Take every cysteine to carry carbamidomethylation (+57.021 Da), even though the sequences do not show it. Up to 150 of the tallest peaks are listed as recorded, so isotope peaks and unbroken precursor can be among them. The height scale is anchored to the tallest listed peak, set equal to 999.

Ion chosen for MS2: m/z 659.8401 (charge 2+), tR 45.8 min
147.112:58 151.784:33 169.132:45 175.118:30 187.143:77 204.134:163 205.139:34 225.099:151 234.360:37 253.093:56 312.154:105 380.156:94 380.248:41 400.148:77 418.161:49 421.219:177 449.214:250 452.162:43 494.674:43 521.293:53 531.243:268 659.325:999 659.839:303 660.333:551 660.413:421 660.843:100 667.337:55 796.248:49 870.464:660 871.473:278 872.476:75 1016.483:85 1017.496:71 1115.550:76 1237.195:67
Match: PVDHPLGGGEGVGK
Probability correct: 90%
PTMs: none; Chemical formula: C57H91N17O19; Calculated monoisotopic mass: 1317.6677 Da; Mass error: -1.6 ppm; Intensity explained: 44%; Bond coverage: 5 of 13; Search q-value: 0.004; Source protein: Large ribosomal subunit protein uL2 (rplB, Q6MJ17); Location: 227-240; Protein's organism: Bdellovibrio bacteriovorus; Observed mass: 1317.666 Da; Peptide ends: one end was not made by the enzyme; Order taken from the database: P1-D3, P5-G11
Explained peaks: y1 at 147.112; y2 at 204.134; y10 at 870.464; b3 at 312.154; b4 at 449.214; b11 at 1016.483; b12 at 1115.550; a2 at 169.132; a4 at 421.219; prec++ at 659.839; internal DH-CO at 225.099; internal DH at 253.093; y2 isotope at 205.139; y10 isotope at 871.473; y10 2nd isotope at 872.476

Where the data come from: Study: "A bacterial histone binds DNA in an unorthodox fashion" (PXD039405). The sample: organism: Bdellovibrio bacteriovorus; material: cells; extract: whole cell extract; method: Q Exactive, HCD, 120 min gradient. Proteins were proteolysed with trypsin. Peptides were fragmented with HCD.